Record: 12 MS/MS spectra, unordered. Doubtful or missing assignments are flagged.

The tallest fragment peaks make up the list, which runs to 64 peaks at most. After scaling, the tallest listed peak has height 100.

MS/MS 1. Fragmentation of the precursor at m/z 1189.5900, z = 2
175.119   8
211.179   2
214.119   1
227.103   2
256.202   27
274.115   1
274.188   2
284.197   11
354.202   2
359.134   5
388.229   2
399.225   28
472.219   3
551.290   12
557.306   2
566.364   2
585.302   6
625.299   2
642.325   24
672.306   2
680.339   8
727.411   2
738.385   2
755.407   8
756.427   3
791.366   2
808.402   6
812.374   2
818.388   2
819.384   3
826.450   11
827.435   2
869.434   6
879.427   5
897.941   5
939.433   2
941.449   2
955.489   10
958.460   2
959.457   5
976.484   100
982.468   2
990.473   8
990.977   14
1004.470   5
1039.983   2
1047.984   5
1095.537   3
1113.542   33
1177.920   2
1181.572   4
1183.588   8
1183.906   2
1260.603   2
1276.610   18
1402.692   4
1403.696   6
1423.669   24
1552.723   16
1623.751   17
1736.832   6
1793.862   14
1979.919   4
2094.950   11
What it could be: {"[Carbamidomethyl]-LIDWGLAEFYHPAQEYNVR": "70%"}
Fragment annotation: y1 175.12 | y2 274.19 | y3 388.23 | y4 551.29 | y5 680.34 | y6 808.40 | y7 879.43 | y8 976.48 | y9 1113.54 | y10 1276.61 | y11 1423.67 | y12 1552.72 | y13 1623.75 | y13^2 812.37 | y14 1736.83 | y15 1793.86 | y16 1979.92 | y16^2 990.47 | y17 2094.95 | y17^2 1047.98 | b2 284.20 | b3 399.23 | b4 585.30 | b5 642.33 | b6 755.41 | b7 826.45 | b8 955.49 | b11 1402.69 | y6-NH3 791.37 | y8-H2O 958.46 | y8-NH3 959.46 | y9-H2O 1095.54 | a2 256.20 | a4 557.31 | a6 727.41 | int(NV) 214.12 | int(DWG) 359.13 | int(IDWG) 472.22 | y16^2+i 990.98 | b11+i 1403.70

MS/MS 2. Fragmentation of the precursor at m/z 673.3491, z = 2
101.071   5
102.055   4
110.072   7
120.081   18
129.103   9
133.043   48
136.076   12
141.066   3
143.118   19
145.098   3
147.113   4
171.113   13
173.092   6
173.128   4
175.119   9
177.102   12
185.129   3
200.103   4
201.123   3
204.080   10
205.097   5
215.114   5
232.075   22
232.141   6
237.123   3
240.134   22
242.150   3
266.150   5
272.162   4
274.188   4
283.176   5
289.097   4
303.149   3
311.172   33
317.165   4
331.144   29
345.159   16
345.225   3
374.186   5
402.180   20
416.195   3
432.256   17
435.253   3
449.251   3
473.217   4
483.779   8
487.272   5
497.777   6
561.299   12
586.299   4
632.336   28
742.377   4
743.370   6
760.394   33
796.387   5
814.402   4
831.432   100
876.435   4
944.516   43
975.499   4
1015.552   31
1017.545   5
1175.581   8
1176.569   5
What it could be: unidentified

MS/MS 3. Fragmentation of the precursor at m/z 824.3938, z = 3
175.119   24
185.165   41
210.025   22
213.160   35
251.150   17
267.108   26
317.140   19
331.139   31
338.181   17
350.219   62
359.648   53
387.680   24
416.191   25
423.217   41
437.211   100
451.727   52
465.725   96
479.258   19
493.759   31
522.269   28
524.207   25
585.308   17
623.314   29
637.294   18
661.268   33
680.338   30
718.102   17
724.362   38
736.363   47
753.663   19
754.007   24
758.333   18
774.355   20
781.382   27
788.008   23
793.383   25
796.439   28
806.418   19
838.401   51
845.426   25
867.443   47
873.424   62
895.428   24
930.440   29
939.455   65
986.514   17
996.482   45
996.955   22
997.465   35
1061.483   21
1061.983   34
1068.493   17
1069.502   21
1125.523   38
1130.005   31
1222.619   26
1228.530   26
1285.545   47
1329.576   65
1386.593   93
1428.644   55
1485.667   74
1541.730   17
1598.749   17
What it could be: {"VLHEAEGHIVTC[Carbamidomethyl]ETNTGE[Carbamidomethyl]VYR": "25%", "VLHEAE[Carbamidomethyl]GHIVTC[Carbamidomethyl]ETNTGEVYR": "20%", "VLHEAEGHIVTC[Carbamidomethyl]E[Carbamidomethyl]TNTGEVYR": "15%", "VLHEAEGH[Carbamidomethyl]IVTC[Carbamidomethyl]ETNTGEVYR": "10%"}
Fragment annotation (best match): y1 175.12 | y2 338.18 | y4 623.31 | y5 680.34 | y6 781.38 | y7 895.43 | y8 996.48 | y9 1125.52 | y10 1285.55 | y11 1386.59 | y12 1485.67 | y13 1598.75 | y17^2 996.96 | y18^2 1061.48 | y19^2 1130.01 | b2 213.16 | b3 350.22 | b4 479.26 | b7 736.36 | b8 873.42 | b8^2 437.21 | b9 986.51 | b9^2 493.76 | a2 185.17 | a8 845.43 | int(LH) 251.15 | int(HE) 267.11 | y17^2+i 997.47 | y18^2+i 1061.98

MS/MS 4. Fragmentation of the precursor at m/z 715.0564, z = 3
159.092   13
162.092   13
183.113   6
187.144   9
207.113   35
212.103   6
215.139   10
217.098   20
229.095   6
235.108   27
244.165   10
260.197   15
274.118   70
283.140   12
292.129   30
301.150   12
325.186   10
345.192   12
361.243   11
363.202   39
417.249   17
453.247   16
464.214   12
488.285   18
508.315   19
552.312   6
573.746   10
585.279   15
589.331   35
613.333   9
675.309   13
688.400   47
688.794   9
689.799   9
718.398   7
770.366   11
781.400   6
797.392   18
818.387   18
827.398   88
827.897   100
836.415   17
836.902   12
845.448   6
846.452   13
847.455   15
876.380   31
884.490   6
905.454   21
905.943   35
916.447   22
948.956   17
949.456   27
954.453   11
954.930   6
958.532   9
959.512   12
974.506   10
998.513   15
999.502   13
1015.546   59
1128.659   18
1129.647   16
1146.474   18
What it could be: {"[Carbamidomethyl]-DKYPNLQVIGGNVVTAAQAK": "35%", "DK[Carbamidomethyl]YPNLQVIGGNVVTAAQAK": "25%", "D[Carbamidomethyl]KYPNLQVIGGNVVTAAQAK": "10%"}
Fragment annotation (best match): y4 417.25 | y5 488.29 | y6 589.33 | y7 688.40 | y10 958.53 | y11 1015.55 | b2 301.15 | b3 464.21 | b5 675.31 | b7 916.45 | y9-NH3 884.49 | b2-H2O 283.14 | int(GGN) 229.10 | int(PNL) 325.19 | int(PNLQ) 453.25 | int(PNLQV) 552.31

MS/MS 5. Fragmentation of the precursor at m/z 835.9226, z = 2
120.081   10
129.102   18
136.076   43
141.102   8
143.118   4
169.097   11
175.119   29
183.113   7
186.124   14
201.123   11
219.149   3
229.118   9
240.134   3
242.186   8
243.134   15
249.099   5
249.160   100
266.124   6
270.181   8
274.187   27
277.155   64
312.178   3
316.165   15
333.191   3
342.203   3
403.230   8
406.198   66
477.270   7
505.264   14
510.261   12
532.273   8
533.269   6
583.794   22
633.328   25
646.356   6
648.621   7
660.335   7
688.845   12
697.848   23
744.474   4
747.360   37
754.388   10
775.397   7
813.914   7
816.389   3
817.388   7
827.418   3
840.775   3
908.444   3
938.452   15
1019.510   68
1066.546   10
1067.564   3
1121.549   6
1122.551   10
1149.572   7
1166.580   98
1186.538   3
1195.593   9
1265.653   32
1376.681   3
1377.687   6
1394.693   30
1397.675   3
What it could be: {"YIEVFK[Carbamidomethyl]SSQEEVR": "75%"}
Fragment annotation: y1 175.12 | y2 274.19 | y3 403.23 | y4 532.27 | y5 660.34 | y6 747.36 | y8 1019.51 | y8^2 510.26 | y9 1166.58 | y9^2 583.79 | y10 1265.65 | y10^2 633.33 | y11 1394.69 | y11^2 697.85 | y12^2 754.39 | b2 277.16 | b3 406.20 | b4 505.26 | y7-H2O 816.39 | y11-H2O 1376.68 | y11-H2O^2 688.85 | b9-NH3 1122.55 | a2 249.16 | a4 477.27 | int(EV-CO) 201.12 | int(EV) 229.12 | int(IE) 243.13 | int(FK[Carbamidomethyl]) 333.19 | int(IEV) 342.20 | imm F 120.08 | imm Y 136.08 | y11-H2O+i 1377.69

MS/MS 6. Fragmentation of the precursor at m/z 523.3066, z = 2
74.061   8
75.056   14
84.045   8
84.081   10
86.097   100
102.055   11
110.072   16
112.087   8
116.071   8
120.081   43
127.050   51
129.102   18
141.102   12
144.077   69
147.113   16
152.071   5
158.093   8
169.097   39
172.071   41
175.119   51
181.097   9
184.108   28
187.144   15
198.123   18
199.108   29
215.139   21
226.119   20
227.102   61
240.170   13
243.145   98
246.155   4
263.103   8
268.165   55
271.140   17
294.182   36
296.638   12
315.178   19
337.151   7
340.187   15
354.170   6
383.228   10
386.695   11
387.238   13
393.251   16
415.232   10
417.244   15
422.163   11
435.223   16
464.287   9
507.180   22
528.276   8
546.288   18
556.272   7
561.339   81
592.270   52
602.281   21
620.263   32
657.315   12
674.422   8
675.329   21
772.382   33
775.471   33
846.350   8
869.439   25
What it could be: {"[Carbamidomethyl]-NVTLPAVFK": "85%"}
Calculated mass: 1044.5968 Da
Protein match: Large ribosomal subunit protein uL4 (RPL4, P36578)
Fragment annotation: y1 147.11 | y2 294.18 | y3 393.25 | y4 464.29 | y5 561.34 | y6 674.42 | y7 775.47 | b1 172.07 | b2 271.14 | y1-H2O 129.10 | a1 144.08 | a2 243.15 | int(PAV) 268.17 | int(TLPA) 383.23 | int(PAVF) 415.23 | imm T 74.06 | imm K-NH3 84.08 | imm L/I 86.10 | imm F 120.08

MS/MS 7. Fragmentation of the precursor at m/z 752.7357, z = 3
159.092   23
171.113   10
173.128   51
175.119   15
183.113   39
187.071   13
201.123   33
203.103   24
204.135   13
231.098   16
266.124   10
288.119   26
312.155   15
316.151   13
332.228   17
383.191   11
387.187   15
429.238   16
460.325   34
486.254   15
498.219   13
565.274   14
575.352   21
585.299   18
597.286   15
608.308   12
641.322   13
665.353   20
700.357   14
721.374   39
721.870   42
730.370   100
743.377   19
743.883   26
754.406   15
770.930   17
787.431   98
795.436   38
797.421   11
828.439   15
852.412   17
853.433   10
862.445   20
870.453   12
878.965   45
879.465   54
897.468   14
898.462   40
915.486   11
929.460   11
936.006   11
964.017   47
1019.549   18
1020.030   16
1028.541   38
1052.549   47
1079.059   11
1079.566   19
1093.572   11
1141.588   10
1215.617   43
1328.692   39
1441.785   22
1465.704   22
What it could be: {"VTEGLTDVILYHQPDDKKK[Carbamidomethyl]": "65%", "VTEGLTDVILYHQPDDKK[Carbamidomethyl]K": "10%"}
Fragment annotation (best match): y1 204.14 | y2 332.23 | y3 460.33 | y4 575.35 | y6 787.43 | y7 915.49 | y8 1052.55 | y9 1215.62 | y9^2 608.31 | y10 1328.69 | y11 1441.79 | y12^2 770.93 | y13^2 828.44 | y14^2 878.97 | y16^2 964.02 | y17^2 1028.54 | y18^2 1079.06 | b2 201.12 | b4 387.19 | y7-H2O 897.47 | y7-NH3 898.46 | y14-NH3^2 870.45 | y17-NH3^2 1020.03 | b2-H2O 183.11 | b3-H2O 312.16 | a2 173.13 | int(GL) 171.11 | int(EG) 187.07 | int(TE-CO) 203.10 | int(TE) 231.10 | int(HQ) 266.12 | int(TEG) 288.12 | int(TDV) 316.15 | int(LTDV) 429.24 | y14^2+i 879.47 | y18^2+i 1079.57

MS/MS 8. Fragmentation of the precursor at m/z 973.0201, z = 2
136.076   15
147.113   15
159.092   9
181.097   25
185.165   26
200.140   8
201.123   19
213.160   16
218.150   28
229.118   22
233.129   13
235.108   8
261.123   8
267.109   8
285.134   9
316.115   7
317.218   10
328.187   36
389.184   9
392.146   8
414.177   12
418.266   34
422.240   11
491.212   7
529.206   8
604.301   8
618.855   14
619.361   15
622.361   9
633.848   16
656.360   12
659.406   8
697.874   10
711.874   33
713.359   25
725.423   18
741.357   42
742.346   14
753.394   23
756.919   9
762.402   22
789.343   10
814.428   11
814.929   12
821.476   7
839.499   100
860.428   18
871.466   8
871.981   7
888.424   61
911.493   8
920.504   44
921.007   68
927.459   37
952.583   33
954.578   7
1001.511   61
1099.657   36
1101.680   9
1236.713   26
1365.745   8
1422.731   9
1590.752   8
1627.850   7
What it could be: {"VLDFEHFLPM[Carbamidomethyl]LQTVAK": "75%"}
Fragment annotation: y1 147.11 | y2 218.15 | y3 317.22 | y4 418.27 | y6 659.41 | b2 213.16 | b3 328.19 | b5 604.30 | b6 741.36 | b7 888.42 | b8 1001.51 | y2-H2O 200.14 | y2-NH3 201.12 | a2 185.17 | a6 713.36 | a7 860.43 | int(DFE) 392.15 | int(FEH) 414.18 | int(DFEH) 529.21

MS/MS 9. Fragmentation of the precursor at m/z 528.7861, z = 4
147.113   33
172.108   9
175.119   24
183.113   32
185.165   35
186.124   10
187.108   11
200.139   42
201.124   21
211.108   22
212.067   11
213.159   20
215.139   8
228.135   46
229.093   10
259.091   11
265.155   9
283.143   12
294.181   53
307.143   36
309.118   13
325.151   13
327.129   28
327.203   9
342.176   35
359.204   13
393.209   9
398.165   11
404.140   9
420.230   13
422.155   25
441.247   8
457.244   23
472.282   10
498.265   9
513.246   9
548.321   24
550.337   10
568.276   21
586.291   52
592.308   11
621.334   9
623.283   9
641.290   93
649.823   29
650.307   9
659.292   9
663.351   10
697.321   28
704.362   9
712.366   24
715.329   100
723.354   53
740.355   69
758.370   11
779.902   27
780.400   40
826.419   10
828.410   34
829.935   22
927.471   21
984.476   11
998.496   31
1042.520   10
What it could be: {"LNNLVLFDK[Carbamidomethyl]ATYDKLC[Carbamidomethyl]K": "85%", "LNNLVLFD[Carbamidomethyl]KATYDKLC[Carbamidomethyl]K": "5%"}
Calculated mass: 2111.1085 Da
Protein match: Small ribosomal subunit protein eS25 (RPS25, P62851)
Fragment annotation (best match): y1 147.11 | y2 307.14 | y3 420.23 | y4 548.32 | y5 663.35 | y6 826.42 | y7 927.47 | y8 998.50 | y9^2 592.31 | y10^2 649.82 | y11^2 723.35 | y12^2 779.90 | b2 228.14 | b3 342.18 | b2-NH3 211.11 | b3-NH3 325.15 | a2 200.14 | int(NLV) 327.20 | int(NNLV) 441.25 | y12^2+i 780.40

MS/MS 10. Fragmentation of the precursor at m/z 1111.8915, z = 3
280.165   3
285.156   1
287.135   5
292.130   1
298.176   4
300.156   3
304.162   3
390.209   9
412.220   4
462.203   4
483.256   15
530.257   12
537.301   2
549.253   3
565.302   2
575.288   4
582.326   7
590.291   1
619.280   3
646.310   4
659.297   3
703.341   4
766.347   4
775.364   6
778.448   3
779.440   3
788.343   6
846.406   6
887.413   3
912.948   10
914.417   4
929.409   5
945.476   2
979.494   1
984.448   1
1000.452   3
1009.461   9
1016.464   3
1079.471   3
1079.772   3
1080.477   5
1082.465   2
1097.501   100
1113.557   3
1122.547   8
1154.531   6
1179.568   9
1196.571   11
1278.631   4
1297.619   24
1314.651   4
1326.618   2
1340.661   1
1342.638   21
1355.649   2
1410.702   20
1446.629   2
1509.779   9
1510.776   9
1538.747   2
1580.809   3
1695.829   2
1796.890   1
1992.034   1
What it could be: {"[Carbamidomethyl]-M[Oxidation]KEIAEAYLGYPVTNAVITVPAYFNDSQR": "45%", "M[Oxidation]K[Carbamidomethyl]EIAEAYLGYPVTNAVITVPAYFNDSQR": "20%", "M[Oxidation]KE[Carbamidomethyl]IAEAYLGYPVTNAVITVPAYFNDSQR": "5%"}
Fragment annotation (best match): y3 390.21 | y5 619.28 | y6 766.35 | y7 929.41 | y8 1000.45 | y9 1097.50 | y9^2 549.25 | y10 1196.57 | y11 1297.62 | y12 1410.70 | y13 1509.78 | y14 1580.81 | y18 1992.03 | b3 462.20 | b4 575.29 | b6 775.36 | b7 846.41 | b8 1009.46 | b9 1122.55 | b10 1179.57 | b10^2 590.29 | b11 1342.64 | b13 1538.75 | b16^2 912.95 | y9-NH3 1080.48 | b5-CH4SO 582.33 | b11-CH4SO 1278.63 | int(PVT-H2O) 280.17 | int(NAV) 285.16 | int(TNA) 287.14 | int(PVT) 298.18 | int(PVTN) 412.22 | int(PVTNA) 483.26 | y13+i 1510.78

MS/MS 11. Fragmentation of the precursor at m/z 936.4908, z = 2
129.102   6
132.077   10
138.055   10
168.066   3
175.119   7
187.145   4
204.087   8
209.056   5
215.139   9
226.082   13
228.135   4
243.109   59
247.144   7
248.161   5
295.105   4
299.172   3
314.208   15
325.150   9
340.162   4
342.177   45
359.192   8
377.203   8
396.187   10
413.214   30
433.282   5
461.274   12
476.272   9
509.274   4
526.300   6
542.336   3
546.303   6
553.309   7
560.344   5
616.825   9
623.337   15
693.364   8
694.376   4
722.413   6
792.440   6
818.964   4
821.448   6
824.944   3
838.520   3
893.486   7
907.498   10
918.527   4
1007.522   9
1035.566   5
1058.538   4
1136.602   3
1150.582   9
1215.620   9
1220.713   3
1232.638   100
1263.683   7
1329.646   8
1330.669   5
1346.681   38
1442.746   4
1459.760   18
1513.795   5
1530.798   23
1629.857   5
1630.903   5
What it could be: {"NQVALNPQNTVFDAK[Carbamidomethyl]R": "50%", "NQVALNPQNTVFD[Carbamidomethyl]AKR": "25%"}
Fragment annotation (best match): y1 175.12 | y4 546.30 | y5 693.36 | y6 792.44 | y7 893.49 | y8 1007.52 | y10 1232.64 | y10^2 616.83 | y11 1346.68 | y12 1459.76 | y13 1530.80 | y14 1629.86 | b2 243.11 | b3 342.18 | b4 413.21 | b5 526.30 | y10-NH3 1215.62 | y11-NH3 1329.65 | y12-NH3 1442.75 | y13-NH3 1513.80 | b2-NH3 226.08 | b3-NH3 325.15 | b4-NH3 396.19 | b5-NH3 509.27 | int(QV) 228.14 | int(VF) 247.14 | int(QVA) 299.17 | int(NPQ) 340.16

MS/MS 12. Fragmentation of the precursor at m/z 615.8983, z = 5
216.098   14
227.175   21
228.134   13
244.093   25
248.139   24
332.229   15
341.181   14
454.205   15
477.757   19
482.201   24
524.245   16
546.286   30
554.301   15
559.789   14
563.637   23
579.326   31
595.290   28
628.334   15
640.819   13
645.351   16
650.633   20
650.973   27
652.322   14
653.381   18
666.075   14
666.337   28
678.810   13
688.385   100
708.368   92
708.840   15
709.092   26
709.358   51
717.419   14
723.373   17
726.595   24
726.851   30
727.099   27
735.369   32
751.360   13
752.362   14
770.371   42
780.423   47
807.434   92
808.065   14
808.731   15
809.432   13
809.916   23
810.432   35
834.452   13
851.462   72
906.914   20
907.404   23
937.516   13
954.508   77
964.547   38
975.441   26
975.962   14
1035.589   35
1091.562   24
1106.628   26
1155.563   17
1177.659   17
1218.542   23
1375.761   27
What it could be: {"[Formyl]-ATAGDTHLGGEDFDNRLVSHFVEEFKR": "30%"}
Fragment annotation: y4 579.33 | y5 708.37 | y6 807.43 | y7 954.51 | y7^2 477.76 | y8 1091.56 | y8^2 546.29 | y13^3 554.30 | int(LGG) 228.13 | int(AGD) 244.09

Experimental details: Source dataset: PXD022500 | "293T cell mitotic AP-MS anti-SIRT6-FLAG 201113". Species: Homo sapiens. Sample conditions: strain: HEK293T; material: cells; treatment: paclitaxel (mitotic arrest); time: mitosis; medium: DMEM with 10% fetal bovine serum; extract: anti-FLAG immunoprecipitation, in-gel digest. Digestion of the proteins employed trypsin. Tandem mass spectra were obtained on Q Exactive HF by means of HCD fragmentation.